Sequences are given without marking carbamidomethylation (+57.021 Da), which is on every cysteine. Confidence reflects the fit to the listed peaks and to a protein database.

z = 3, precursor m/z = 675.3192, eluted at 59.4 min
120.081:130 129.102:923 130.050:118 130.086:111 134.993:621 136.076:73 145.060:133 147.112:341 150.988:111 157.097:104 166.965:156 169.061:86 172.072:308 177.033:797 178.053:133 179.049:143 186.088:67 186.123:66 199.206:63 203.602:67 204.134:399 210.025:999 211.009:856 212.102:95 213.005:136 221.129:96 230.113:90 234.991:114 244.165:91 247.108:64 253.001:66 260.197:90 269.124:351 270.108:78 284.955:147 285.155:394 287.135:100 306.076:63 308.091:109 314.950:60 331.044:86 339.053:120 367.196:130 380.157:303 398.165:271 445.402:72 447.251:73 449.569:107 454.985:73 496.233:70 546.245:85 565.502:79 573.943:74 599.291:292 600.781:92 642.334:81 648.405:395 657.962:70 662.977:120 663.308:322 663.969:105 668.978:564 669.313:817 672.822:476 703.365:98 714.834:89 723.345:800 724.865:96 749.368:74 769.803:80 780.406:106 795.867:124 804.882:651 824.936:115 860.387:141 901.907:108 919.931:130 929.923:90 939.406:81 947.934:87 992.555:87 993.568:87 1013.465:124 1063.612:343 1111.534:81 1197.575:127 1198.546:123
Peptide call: QGTQYTFSSIEREEYGK isolated at M+1
Conf.: fairly high
Other possibilities: -
Mods: none | Share of listed intensity explained: 43% | Protein: FACT complex subunit SSRP1 (SSRP1, Q08945) | Residues: 397-413 | Order not shown by the fragments: S8-E13
Annotation: 120.081 is F immonium; 129.102 is y1-H2O; 130.086 is y1-NH3; 136.076 is Y immonium; 147.112 is y1; 169.061 is b2-NH3; 186.088 is b2; 186.123 is y2-H2O; 204.134 is y2; 269.124 is b3-H2O; 270.108 is b3-NH3; 287.135 is b3; 367.196 is y3; 398.165 is b4-NH3; 496.233 is y4; 599.291 is y10^2; 668.978 is prec-H2O^3; 669.313 is prec-NH3^3; 672.822 is y11^2; 714.834 is y12-NH3^2; 723.345 is y12^2; 795.867 is y13-H2O^2; 804.882 is y13^2; 860.387 is y14-NH3^2; 901.907 is b15-NH3^2; 929.923 is b16-H2O^2; 947.934 is y16^2; 1197.575 is y10

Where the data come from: The origin of the sample is Homo sapiens. Conditions of this sample: strain: HEK293; material: cells; method: affinity purification LC-MS/MS, Q Exactive; treatment: Nematostella GW182 full-length bait. enzyme=trypsin. The fragmentation method was HCD.